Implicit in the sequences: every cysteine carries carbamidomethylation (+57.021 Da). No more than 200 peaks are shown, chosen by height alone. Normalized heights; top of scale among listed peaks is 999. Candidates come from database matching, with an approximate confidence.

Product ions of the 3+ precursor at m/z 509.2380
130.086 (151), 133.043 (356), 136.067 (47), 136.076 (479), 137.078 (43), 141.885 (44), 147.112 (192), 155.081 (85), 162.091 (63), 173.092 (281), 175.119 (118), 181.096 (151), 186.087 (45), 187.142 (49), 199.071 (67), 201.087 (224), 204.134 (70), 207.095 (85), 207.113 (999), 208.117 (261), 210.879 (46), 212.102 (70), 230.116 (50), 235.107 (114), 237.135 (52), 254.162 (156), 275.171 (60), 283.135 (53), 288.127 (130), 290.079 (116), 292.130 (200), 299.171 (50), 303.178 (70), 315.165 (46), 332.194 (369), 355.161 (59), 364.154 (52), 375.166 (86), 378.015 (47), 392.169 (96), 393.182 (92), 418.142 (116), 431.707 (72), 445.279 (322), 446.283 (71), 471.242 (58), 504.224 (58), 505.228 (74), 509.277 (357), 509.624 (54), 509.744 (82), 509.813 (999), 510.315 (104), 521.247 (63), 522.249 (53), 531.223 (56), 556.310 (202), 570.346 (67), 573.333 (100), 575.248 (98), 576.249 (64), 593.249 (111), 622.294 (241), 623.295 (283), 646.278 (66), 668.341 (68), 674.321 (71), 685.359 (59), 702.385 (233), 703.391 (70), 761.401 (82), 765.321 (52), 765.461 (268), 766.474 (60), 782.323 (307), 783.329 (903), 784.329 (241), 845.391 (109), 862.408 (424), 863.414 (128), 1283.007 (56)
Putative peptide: AEYQTACEQLGQK, probability 99%
Precursor error: +2.8 ppm
Backbone bonds with an ion: 10 of 12
Protein: Extracellular sulfatase Sulf-2 (Sulf2, Q8CFG0)
Location: 449-461
Species: Mus musculus
Fragment ions: 136.076 is immonium Y, 862.408 is y7, 332.194 is y3, 133.043 is immonium C(cam), 445.279 is y4, 173.092 is a2, 702.385 is y6, 201.087 is b2, 556.310 is y5-NH3, 147.112 is y1, 130.086 is y1-NH3, 863.414 is y7 isotope, 593.249 is b5, 845.391 is y7-NH3, 573.333 is y5, 575.248 is b5-H2O, 431.707 is y7²⁺, 446.283 is y4 isotope, 703.391 is y6 isotope, 646.278 is b6-H2O, 576.249 is b5-H2O isotope, 275.171 is y2, 685.359 is y6-NH3, 531.223 is CEQL internal, 364.154 is b3, 299.171 is QLG internal, 315.165 is y3-NH3, 137.078 is immonium Y isotope

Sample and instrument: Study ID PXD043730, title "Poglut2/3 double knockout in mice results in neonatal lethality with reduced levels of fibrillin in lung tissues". Species: Mus musculus. Digestion: trypsin. Mass spectrometer Q Exactive, fragmentation HCD.